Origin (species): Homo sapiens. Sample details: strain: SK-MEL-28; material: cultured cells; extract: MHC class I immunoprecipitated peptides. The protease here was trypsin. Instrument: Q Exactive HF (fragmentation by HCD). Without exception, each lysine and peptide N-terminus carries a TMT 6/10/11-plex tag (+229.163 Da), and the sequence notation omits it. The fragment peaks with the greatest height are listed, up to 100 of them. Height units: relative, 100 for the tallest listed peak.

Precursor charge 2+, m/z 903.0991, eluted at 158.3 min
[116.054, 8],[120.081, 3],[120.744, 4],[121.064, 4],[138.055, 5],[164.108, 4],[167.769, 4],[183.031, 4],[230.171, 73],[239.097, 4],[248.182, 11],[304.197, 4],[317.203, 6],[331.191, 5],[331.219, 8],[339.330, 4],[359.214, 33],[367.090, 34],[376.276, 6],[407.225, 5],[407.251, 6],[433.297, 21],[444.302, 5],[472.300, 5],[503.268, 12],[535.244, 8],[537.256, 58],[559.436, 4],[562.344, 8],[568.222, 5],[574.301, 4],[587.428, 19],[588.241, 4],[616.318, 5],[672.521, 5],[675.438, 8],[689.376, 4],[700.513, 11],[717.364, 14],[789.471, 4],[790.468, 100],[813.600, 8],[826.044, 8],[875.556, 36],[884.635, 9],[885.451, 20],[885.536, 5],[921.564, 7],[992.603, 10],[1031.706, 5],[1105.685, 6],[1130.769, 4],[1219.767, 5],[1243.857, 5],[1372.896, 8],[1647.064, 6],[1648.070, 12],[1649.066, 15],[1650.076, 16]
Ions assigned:
376.276 y1
433.297 y2
562.344 y3
921.564 y6
992.603 y7
1105.685 y8
587.428 b1
700.513 b2
813.600 b3
884.635 b4
1031.706 b5
1130.769 b6
1243.857 b7
1372.896 b8
559.436 a1
672.521 a2
120.081 F immonium
230.171 intact tag
Shortlist: {"KIIAFVLEGK": "very strong"}
Mods: only the fixed ones; Precursor error: +2.3 ppm; Explained intensity: 29%; Cleavages seen: 9 of 9; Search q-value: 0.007; Protein's organism: Homo sapiens; Precursor neutral mass: 1804.184 Da; Stretches of unproven order: none